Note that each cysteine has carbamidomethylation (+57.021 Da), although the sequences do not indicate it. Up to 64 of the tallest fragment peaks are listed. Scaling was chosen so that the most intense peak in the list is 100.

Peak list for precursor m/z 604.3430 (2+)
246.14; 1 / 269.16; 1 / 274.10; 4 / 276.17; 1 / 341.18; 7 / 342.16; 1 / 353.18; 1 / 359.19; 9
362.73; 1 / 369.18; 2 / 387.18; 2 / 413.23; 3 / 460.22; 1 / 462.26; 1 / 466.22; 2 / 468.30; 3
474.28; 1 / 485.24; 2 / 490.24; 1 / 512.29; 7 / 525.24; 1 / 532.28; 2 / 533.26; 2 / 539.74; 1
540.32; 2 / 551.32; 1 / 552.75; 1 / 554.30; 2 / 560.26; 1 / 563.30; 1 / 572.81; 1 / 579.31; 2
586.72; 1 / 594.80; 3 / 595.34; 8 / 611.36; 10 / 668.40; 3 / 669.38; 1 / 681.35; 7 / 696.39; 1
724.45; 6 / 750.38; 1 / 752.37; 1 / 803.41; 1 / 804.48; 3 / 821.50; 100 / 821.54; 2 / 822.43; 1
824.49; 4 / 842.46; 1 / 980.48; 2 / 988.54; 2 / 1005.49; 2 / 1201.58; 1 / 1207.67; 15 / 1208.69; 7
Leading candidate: ESGLPLVVHTR (prob. 99%)
PTMs: none; Elemental formula: C53H90N16O16; Theoretical neutral mass: 1206.6721 Da; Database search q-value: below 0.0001; From protein: Mg-dependent Dnase TatD (CCNA_01898, A0A0H3C8G2); Residues: 123-133; Precursor neutral mass: 1206.671 Da
Peak identities: b3 = 274.10, y2 = 276.17, a4 = 359.19, y6++ = 362.73, b4-H2O = 369.18, b4 = 387.18, y3 = 413.23, b5-H2O = 466.22, y4 = 512.29, b6-H2O = 579.31, prec-H2O++ = 595.34, y5 = 611.36, a7 = 668.40, b7 = 696.39, y6 = 724.45, y7-NH3 = 804.48, y7 = 821.50, prec = 1207.67

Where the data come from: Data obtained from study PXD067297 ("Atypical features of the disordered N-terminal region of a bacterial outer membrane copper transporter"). The specimen is from Caulobacter vibrioides NA1000. Sample conditions: strain: NA1000; medium: PYE. Digestion: trypsin. The instrument used was timsTOF Pro.